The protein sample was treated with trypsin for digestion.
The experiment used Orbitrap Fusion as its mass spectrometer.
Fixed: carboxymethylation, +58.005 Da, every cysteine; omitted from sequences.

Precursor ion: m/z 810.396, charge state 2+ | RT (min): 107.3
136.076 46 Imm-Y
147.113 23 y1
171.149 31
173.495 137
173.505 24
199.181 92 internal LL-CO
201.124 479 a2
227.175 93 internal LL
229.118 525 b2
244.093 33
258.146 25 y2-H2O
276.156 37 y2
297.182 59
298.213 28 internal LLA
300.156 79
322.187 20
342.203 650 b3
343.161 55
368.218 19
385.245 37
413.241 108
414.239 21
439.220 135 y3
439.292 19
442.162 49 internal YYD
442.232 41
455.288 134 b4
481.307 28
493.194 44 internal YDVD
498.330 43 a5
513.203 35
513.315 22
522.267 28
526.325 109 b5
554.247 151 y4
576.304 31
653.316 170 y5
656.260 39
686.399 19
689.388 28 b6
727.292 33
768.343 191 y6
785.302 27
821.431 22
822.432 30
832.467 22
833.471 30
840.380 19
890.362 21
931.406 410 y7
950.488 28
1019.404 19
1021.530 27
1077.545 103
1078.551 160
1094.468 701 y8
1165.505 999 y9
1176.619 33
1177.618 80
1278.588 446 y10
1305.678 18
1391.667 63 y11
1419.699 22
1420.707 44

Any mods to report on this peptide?
No, nothing to report.

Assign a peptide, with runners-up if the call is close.
1. DLLLAYYDVDYEK (confident, 99%)

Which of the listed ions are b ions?
b2, b3, b4, b5 and b6.

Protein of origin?
Protein disulfide-isomerase (A0A4X1VB20), residues 431 to 443; the same sequence is also encoded elsewhere (other genes: 8).

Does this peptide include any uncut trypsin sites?
None present.

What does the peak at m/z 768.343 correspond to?
m/z 768.343 corresponds to y6, i.e. the last 6 residues (DVDYEK), charge 1+.